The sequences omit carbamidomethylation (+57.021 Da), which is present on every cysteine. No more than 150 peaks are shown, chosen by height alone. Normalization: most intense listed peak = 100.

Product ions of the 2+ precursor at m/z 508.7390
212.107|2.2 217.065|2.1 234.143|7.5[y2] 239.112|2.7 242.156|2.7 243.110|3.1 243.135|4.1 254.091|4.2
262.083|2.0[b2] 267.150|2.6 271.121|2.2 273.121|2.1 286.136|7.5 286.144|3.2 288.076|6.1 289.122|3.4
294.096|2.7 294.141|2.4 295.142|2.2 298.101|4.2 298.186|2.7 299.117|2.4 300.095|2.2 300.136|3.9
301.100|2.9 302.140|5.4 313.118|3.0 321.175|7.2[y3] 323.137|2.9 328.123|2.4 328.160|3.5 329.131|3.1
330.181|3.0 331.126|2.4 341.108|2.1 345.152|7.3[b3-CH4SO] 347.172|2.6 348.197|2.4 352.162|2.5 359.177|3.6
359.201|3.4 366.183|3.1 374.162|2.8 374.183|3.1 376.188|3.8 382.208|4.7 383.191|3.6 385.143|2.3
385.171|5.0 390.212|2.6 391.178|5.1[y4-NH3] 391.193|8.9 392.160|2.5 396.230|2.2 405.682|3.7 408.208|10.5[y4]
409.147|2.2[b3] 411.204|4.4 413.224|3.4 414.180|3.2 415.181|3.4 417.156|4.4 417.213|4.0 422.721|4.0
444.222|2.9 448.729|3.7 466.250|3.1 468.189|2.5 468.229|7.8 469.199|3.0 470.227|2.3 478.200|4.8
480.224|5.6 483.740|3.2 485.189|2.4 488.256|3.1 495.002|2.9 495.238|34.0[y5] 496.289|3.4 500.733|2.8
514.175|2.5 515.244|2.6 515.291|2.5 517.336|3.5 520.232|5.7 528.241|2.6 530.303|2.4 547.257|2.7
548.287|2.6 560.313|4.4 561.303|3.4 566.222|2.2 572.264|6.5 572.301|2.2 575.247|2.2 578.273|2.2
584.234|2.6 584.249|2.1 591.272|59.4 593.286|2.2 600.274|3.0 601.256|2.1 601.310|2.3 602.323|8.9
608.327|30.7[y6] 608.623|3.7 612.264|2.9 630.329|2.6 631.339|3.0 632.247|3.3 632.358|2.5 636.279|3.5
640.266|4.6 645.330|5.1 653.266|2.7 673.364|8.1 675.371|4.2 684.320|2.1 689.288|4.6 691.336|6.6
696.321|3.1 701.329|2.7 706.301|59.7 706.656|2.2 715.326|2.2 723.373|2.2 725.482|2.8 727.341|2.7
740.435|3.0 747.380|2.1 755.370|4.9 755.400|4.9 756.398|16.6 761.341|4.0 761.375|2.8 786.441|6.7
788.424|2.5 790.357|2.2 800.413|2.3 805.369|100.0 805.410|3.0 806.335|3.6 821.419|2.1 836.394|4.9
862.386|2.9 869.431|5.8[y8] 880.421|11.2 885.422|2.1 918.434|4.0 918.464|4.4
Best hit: M[Oxidation]NFLSSSSK
Confidence: almost certain
Mass error: -1.0 ppm; Share of listed intensity explained: 14%; Measured neutral mass: 1015.463 Da
Likely also present: VIVDAETDR [z=2] - y3 391.193, y4 520.232, y5 591.272, y6 706.301, y7 805.369

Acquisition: Taxon: Schizosaccharomyces pombe 927. Conditions of this sample: material: mitochondria; extract: anti-cMyc immunoprecipitate. Protease used: trypsin. Instrument: timsTOF Pro.